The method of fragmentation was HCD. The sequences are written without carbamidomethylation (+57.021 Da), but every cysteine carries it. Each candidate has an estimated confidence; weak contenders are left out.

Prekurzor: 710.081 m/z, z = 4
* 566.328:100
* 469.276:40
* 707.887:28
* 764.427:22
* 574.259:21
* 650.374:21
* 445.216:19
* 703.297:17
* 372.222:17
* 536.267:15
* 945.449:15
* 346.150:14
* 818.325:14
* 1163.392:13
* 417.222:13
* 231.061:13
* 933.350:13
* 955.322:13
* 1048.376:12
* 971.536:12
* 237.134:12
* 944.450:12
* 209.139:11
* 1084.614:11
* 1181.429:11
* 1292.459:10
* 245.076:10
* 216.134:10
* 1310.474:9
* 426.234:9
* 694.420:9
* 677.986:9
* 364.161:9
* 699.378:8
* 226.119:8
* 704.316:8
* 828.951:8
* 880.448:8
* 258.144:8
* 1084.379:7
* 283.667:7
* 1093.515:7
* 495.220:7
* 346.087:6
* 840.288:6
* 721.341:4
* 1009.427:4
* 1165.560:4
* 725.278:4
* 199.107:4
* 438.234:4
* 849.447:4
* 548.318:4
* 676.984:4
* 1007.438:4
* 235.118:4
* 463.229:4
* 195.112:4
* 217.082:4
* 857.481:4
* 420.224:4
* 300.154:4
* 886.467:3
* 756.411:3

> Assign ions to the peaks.
y(3) +PQK = 372.22; y(4) +P = 469.28; y(5) +P = 566.33; y(5)++ = 283.67; y(6) +K = 694.42; y(7) +Y = 857.48; y(8) +N = 971.54; y(9) +L = 1084.61; y(11)++ +SK = 650.37; y(12)++ +D = 707.89; y(13)++ +L = 764.43; y(14)++ +E = 828.95; y(15)++ +D = 886.47; b(3) +EPH = 364.16; b(4) +V = 463.23; b(10) = 1181.43; b(11) +E = 1310.47; y(2)-NH3 = 258.14; y(12)-NH3++ = 699.38; b(3)-H2O = 346.15; b(4)-H2O = 445.22; b(5)-H2O = 574.26; b(6)-H2O = 703.30; b(7)-H2O = 818.33; b(8)-H2O = 933.35; b(9)-H2O = 1048.38; b(11)-H2O = 1292.46; a(2) = 199.11; internal PP = 195.11; internal HV-CO = 209.14; internal SK = 216.13; internal ED-CO = 217.08; internal PQ = 226.12; internal DD = 231.06; internal PH = 235.12; internal HV = 237.13; internal ED = 245.08; internal DDD = 346.09; internal PPPQ = 420.22; internal HVEE = 495.22

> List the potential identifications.
EPHVEEDDDDELDSKLNYKPPPQK (prob. 0.99)

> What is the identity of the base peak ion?
For m/z 566.328, the assignment is y(5): the last 5 residues (PPPQK), charge 1+.

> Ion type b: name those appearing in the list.
b3, b4, b10 and b11.